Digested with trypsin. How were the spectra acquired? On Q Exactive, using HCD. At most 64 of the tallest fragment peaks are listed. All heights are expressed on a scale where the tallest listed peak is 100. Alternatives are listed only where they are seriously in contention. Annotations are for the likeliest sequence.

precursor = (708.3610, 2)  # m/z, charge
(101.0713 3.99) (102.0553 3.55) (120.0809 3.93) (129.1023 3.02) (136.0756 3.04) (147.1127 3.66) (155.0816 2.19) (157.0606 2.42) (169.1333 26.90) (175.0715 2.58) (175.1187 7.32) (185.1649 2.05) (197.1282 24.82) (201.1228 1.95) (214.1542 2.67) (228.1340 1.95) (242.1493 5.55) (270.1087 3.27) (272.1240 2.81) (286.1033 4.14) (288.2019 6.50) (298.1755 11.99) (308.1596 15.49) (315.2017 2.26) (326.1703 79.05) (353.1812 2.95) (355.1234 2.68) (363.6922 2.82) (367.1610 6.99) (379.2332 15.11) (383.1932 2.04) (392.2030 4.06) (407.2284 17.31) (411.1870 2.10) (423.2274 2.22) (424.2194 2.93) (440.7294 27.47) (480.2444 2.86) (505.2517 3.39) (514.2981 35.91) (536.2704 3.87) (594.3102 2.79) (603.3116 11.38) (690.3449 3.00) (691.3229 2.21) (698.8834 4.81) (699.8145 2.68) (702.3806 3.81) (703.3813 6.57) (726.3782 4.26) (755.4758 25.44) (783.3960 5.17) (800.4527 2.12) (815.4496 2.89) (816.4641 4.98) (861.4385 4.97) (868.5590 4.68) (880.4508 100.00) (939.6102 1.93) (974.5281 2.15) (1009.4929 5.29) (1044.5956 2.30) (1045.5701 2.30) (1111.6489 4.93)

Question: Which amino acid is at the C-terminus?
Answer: R (arginine).

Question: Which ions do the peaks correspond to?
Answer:
| m/z | ion |
|---|---|
| 101.07 | imm. Q |
| 102.06 | imm. E |
| 155.08 | internal PG |
| 169.13 | internal VP-28 |
| 175.12 | y1 |
| 197.13 | internal VP |
| 270.11 | internal GPD |
| 288.20 | y2 |
| 308.16 | b3 |
| 326.17 | internal PVE |
| 363.69 | y6^2 |
| 367.16 | internal PGPD |
| 379.23 | a4 |
| 383.19 | y7-18^2 |
| 392.20 | y7^2 |
| 407.23 | b4 |
| 440.73 | y8^2 |
| 480.24 | internal PVEPG |
| 505.25 | y9^2 |
| 514.30 | y4 |
| 536.27 | b5 |
| 594.31 | y11-18^2 |
| 603.31 | y11^2 |
| 690.34 | b7 |
| 726.38 | y6 |
| 783.40 | y7 |
| 880.45 | y8 |
| 1009.49 | y9 |

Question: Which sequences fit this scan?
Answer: [Gln->pyro-Glu]-QVPVEPGPDPELR - 0.99

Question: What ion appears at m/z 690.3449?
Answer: Assignment for m/z 690.3449: b7, i.e. the first 7 residues (QVPVEPG), charge 1+.

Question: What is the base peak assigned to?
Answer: m/z 880.4508 represents y8, namely the last 8 residues (PGPDPELR), charge 1+.